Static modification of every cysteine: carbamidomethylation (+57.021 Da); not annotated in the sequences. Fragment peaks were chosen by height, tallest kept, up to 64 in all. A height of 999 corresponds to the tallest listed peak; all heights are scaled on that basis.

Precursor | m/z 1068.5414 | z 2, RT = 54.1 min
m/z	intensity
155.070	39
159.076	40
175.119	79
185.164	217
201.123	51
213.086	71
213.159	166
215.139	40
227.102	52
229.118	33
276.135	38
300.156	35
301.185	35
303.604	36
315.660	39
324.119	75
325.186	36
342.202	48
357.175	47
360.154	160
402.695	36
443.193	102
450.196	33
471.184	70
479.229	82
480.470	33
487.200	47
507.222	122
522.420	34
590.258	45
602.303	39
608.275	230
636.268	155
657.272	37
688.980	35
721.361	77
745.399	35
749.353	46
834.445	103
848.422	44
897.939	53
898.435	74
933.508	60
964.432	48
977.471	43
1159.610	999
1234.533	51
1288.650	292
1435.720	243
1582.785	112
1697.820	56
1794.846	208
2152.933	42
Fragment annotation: 175.119: y1 +R | 608.275: y5 | 721.361: y6 +L | 834.445: y7 +L | 933.508: y8 +V | 1159.610: y10 +PE | 1288.650: y11 +E | 1435.720: y12 +F | 1582.785: y13 +F | 1697.820: y14 +D | 1794.846: y15 +P | 897.939: y15^2+ | 213.159: b2 +LV | 342.202: b3 +E | 848.422: b7 | 977.471: b8 +E | 185.164: a2 | 201.123: internal VE-CO | 213.086: internal PD | 227.102: internal EP | 229.118: internal VE | 360.154: internal PDF | 507.222: internal PDFF | 636.268: internal PDFFE | 898.435: y15^2+ isotope
Candidates, best first:
#1 LVEPDFFEPEVLLGNFDR (0.99)
Modifications: none | Molecular formula: C100H146N22O30 | Theoretical neutral mass: 2135.0575 Da | Mass error: +5.0 ppm | Explained intensity: 75% | Bond coverage: 12 of 17 | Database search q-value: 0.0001 | Precursor neutral mass: 2135.068 Da | Order taken from the database: L1-V2, P9-E10, G14-D17

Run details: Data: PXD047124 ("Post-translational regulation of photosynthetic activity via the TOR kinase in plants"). Source organism: Nicotiana benthamiana. Conditions of this sample: material: leaf; treatment: biotin labelling; extract: streptavidin enrichment of biotinylated proteins. The peptides come from proteins digested with trypsin. MS2 spectra: HCD, acquired on Q Exactive.